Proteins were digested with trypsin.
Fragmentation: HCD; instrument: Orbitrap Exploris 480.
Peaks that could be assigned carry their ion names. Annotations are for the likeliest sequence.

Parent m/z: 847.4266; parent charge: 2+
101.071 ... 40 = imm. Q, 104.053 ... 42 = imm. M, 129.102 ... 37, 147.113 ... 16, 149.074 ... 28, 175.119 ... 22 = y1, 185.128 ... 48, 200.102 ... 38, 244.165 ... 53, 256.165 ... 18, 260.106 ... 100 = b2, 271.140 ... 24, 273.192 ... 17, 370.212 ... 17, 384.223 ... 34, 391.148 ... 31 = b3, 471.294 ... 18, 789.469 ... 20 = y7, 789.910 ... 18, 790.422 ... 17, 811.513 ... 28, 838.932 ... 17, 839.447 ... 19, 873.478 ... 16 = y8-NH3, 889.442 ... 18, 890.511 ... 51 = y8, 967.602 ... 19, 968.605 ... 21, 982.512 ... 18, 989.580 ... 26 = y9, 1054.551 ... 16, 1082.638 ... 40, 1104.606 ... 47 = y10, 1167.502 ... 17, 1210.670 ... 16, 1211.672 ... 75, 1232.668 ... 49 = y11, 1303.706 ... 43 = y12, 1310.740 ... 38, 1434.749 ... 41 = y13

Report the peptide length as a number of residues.
Its length is 15 residues.

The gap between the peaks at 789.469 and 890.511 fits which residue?
A residue mass of 101.048, that of threonine (T), matches the observed gap of 101.042.

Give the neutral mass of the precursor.
Neutral mass = 2 × (m/z − 1.00728) = 1692.839 Da.

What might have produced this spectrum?
MQMAQDVTSMVLALR - 0.99